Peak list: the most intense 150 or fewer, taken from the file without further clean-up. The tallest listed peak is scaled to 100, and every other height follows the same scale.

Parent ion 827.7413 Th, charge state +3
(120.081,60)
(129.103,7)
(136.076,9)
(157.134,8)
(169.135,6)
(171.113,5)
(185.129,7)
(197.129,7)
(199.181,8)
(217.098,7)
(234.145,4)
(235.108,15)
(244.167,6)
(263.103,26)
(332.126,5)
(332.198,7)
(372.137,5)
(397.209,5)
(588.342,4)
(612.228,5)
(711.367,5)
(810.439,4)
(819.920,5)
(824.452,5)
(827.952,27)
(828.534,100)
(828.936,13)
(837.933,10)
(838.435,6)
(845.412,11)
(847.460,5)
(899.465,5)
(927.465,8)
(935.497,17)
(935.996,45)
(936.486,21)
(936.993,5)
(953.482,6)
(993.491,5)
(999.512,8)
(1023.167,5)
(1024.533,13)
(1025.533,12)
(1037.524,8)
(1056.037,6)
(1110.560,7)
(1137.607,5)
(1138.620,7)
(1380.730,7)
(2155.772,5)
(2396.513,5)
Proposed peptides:
  FDFSDPVFFNQIAELGEKYSK: fairly confident
Mods: none
Formula: C117H165N25O35
Theoretical neutral mass: 2480.1900 Da
Explained intensity: 38%
Backbone bonds with an ion: 8 of 20
Source protein: ABC-1 domain-containing protein (Celly_3162, F0RE24)
Position in protein: 370-390
Protein's organism: Cellulophaga lytica
Order taken from the database: F1-D2, F3-D5, P6-Q11, A13-E14, G16-K18, S20-K21
Peaks accounted for: immonium F at 120.081, b2 at 263.103, y16(2+) at 935.497, a2 at 235.108, y9 at 1024.533, y9 13C at 1025.533, immonium Y at 136.076, internal IA-28 at 157.134, y10 13C at 1138.620, internal IA at 185.129, internal PV at 197.129, y1-18 at 129.103, internal PV-28 at 169.135, y3 at 397.209, y7 at 824.452, y10 at 1137.607, y6 at 711.367, internal LG at 171.113, b5 at 612.228, y2 at 234.145

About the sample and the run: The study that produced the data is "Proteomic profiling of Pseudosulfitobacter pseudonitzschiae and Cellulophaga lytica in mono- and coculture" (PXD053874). Species listed for the study: Cellulophaga lytica and Pseudosulfitobacter pseudonitzschiae. Sample details: material: cells from agar colonies; medium: RMAR agar (1.2% agar). The protease here was trypsin. Instrument and fragmentation method: Orbitrap Exploris 480, HCD.